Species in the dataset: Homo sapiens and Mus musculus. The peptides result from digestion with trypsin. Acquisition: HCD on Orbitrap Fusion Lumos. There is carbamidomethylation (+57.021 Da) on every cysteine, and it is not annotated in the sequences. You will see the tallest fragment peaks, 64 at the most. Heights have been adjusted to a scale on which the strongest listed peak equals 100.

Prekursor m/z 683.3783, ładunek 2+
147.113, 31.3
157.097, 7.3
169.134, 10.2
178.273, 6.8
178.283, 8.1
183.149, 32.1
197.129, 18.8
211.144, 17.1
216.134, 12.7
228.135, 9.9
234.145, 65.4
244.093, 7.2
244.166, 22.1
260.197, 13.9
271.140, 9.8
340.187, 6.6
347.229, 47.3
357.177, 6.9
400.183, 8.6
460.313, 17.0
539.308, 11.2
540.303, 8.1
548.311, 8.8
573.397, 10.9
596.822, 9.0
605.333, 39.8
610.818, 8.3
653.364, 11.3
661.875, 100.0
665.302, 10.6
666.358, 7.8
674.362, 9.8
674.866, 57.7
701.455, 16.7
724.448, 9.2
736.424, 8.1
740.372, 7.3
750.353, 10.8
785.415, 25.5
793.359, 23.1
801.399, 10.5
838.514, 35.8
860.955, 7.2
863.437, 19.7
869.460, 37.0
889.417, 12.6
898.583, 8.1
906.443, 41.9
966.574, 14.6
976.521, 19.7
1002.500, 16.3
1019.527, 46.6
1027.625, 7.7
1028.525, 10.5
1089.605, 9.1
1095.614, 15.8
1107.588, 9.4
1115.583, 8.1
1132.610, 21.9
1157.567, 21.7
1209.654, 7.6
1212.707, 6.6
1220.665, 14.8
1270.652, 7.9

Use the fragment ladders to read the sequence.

The uncharged mass of the precursor at m/z 683.3783 (2+) is 1364.742 Da.

y ions: C-terminus first, starting mass water plus a proton (19.018):
y1 147.113: +128.095 = K
y2 234.145: +87.032 = S
y3 347.229: +113.084 = L/I
y4 460.313: +113.084 = L/I
y5 573.397: +113.084 = L/I
y6 701.455: +128.058 = Q
y7 838.514: +137.059 = H
y8 966.574: +128.060 = Q
y9 1095.614: +129.040 = E
y10 1209.654: +114.040 = N
Remainder from the last y ion to MH+: 156.10 = a gap, perhaps R, or G + V

b ladder, starting at 1.007 for a proton, read from the N-terminus:
b 157.097: +156.090 = a gap, perhaps R, or G + V
b 271.140: +114.043 = N
b 400.183: +129.043 = E
b 665.302: +265.119 = a gap, perhaps H + Q
b 793.359: +128.057 = Q
b 906.443: +113.084 = L/I
b 1019.527: +113.084 = L/I
b 1132.610: +113.083 = L/I
Mass difference, last b ion to MH+ minus H2O: 215.13 = a gap, perhaps K + S

Result: {156.090}NEQHQLLLSK, incomplete where a mass is shown. Any L could be I.

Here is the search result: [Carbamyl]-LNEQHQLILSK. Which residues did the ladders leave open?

[Carbamyl]-L accounts for the 156.090 gap (calc. 156.090).
Its calculated mass is 1364.741 Da, and the precursor gives 1364.742.

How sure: fairly high
Peak labels: y1 at 147.113, b1 at 157.097, y2-H2O at 216.134, y2 at 234.145, NE internal at 244.093, b2 at 271.140, y3 at 347.229, b3 at 400.183, y4 at 460.313, y9-H2O 2+ at 539.308, y9 2+ at 548.311, y5 at 573.397, y10-NH3 2+ at 596.822, y10 2+ at 605.333, b5 at 665.302, precursor-NH3 2+ at 674.866, y6 at 701.455, b6 at 793.359, y7 at 838.514, b7-NH3 at 889.417, b7 at 906.443, y8 at 966.574, b8-NH3 at 1002.500, b8 at 1019.527, y9 at 1095.614, b9-NH3 at 1115.583, b9 at 1132.610, y10 at 1209.654